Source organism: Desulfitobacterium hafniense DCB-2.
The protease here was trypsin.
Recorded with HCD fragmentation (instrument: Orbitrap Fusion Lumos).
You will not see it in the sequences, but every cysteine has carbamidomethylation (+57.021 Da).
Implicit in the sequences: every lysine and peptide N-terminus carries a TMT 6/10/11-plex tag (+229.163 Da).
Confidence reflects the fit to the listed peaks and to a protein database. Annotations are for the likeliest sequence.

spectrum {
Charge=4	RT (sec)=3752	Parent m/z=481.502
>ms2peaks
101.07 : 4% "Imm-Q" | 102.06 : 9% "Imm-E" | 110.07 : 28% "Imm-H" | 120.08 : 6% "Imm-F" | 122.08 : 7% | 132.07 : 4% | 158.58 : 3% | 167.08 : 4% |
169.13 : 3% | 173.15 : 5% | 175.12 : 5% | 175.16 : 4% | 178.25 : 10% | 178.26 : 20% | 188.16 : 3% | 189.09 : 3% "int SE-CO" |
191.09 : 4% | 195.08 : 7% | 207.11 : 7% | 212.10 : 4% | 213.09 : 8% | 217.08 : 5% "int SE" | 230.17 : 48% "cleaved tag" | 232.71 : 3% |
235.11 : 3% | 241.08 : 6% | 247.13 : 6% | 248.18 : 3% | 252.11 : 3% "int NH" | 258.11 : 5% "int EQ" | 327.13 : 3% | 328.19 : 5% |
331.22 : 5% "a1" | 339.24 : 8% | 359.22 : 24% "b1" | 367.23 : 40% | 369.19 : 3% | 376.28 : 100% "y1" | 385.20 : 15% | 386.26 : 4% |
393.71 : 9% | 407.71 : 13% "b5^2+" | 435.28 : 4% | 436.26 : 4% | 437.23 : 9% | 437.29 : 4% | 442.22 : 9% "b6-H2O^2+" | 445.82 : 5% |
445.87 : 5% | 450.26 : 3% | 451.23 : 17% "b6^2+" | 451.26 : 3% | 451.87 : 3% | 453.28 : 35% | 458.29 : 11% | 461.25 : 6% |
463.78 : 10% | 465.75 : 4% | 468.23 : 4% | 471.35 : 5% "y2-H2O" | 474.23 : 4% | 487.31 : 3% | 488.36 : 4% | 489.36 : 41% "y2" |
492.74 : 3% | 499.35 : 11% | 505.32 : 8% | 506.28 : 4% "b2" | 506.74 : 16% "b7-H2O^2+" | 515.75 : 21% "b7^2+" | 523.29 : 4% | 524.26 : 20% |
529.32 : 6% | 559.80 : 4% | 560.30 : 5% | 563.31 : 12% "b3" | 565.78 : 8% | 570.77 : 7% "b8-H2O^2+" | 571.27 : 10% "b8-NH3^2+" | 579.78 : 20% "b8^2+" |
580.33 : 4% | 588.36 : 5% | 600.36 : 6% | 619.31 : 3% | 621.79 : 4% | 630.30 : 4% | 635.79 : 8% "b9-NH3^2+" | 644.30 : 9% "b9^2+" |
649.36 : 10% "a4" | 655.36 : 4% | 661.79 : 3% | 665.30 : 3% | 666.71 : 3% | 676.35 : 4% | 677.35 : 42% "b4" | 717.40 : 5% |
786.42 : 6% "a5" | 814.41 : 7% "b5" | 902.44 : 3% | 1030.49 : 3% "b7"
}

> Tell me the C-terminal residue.
The residue is lysine (K).

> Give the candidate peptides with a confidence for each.
EFGNHSEQEM(+15.99)IK
Confidence: confident, 99%

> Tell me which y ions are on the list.
y1 and y2.